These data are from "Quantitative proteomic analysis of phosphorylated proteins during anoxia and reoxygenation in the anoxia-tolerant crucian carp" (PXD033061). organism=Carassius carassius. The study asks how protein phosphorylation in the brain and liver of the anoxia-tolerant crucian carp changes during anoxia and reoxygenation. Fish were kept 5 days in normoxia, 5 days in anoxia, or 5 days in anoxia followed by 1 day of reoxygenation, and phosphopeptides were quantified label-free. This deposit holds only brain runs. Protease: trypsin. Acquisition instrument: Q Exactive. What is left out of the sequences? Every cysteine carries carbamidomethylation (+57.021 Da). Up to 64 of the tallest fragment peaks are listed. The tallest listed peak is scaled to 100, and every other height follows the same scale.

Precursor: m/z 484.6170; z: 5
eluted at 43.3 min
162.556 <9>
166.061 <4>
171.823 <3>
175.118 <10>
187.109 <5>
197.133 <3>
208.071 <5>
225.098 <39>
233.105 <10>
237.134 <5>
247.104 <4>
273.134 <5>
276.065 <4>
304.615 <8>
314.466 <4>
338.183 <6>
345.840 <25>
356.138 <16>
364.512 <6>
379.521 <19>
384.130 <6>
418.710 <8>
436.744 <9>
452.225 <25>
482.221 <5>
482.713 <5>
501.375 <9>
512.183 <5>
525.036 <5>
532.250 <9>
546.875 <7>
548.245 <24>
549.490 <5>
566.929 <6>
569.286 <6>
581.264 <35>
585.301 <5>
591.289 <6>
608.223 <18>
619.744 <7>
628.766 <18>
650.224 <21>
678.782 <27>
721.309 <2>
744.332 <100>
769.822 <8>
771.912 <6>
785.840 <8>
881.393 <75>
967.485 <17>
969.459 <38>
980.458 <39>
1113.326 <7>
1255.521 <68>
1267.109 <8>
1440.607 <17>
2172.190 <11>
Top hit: SHMHDLKDVTCDVHYENYR
Conf.: very high, 99%
PTMs: only the fixed ones
Molecular formula: C102H151N31O34S2
Precursor error: +0.2 ppm
Intensity explained: 64%
Bonds covered: 17 of 18
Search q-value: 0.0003
Peak assignments:
162.556 <9> "unknown"
166.061 <4> "unknown"
171.823 <3> "unknown"
175.118 <10> "y1"
187.109 <5> "unknown"
197.133 <3> "unknown"
208.071 <5> "unknown"
225.098 <39> "b2"
233.105 <10> "unknown"
237.134 <5> "int VH"
247.104 <4> "b4^2"
273.134 <5> "unknown"
276.065 <4> "int CD"
304.615 <8> "b5^2"
314.466 <4> "unknown"
338.183 <6> "y2"
345.840 <25> "unknown"
356.138 <16> "b3"
364.512 <6> "unknown"
379.521 <19> "unknown"
384.130 <6> "int MHD"
418.710 <8> "unknown"
436.744 <9> "unknown"
452.225 <25> "y3"
482.221 <5> "y7-17^2"
482.713 <5> "b8^2"
501.375 <9> "unknown"
512.183 <5> "unknown"
525.036 <5> "unknown"
532.250 <9> "b9^2"
546.875 <7> "unknown"
548.245 <24> "y8^2"
549.490 <5> "unknown"
566.929 <6> "y13^3"
569.286 <6> "unknown"
581.264 <35> "y4"
585.301 <5> "unknown"
591.289 <6> "unknown"
608.223 <18> "b5"
619.744 <7> "y9-17^2"
628.766 <18> "unknown"
650.224 <21> "unknown"
678.782 <27> "y10^2"
721.309 <2> "b6"
744.332 <100> "y5"
769.822 <8> "unknown"
771.912 <6> "unknown"
785.840 <8> "y12^2"
881.393 <75> "y6"
967.485 <17> "unknown"
969.459 <38> "unknown"
980.458 <39> "y7"
1113.326 <7> "unknown"
1255.521 <68> "y9"
1267.109 <8> "unknown"
1440.607 <17> "unknown"
2172.190 <11> "unknown"